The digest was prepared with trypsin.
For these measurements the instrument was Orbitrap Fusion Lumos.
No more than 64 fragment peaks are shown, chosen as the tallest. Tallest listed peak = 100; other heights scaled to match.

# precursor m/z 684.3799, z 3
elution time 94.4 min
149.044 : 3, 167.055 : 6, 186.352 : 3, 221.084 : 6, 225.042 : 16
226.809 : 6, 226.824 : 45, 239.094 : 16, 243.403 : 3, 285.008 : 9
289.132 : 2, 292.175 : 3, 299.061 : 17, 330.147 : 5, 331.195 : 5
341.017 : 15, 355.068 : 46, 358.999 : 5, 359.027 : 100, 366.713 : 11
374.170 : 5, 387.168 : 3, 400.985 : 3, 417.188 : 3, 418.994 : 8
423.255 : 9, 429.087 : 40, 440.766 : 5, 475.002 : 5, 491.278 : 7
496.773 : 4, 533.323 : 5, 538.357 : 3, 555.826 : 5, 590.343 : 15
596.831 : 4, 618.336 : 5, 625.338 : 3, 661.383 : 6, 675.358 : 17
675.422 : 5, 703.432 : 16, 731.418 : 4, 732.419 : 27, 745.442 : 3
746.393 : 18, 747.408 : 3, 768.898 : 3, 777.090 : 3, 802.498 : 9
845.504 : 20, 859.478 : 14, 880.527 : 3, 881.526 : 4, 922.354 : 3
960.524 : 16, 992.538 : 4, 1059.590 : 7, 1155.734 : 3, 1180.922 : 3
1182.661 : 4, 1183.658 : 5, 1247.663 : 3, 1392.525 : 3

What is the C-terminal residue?
That is arginine (R).

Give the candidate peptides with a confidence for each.
#1 (tmtpro)-VEQALM(ox)VTIAGIAAGMR, probability 0.99

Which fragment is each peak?
* 732.419 = b4
* 845.504 = b5
* 746.393 = y8
* 675.358 = y7
* 960.524 = y10
* 859.478 = y9
* 1059.590 = y11
* 661.383 = b3
* 533.323 = b2
* 618.336 = y6
* 992.538 = b6
* 417.188 = y4-NH3
* 289.132 = y2-NH3

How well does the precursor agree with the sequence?
Expected m/z 684.3819; deviation -3.0 ppm.

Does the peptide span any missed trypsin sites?
No, none.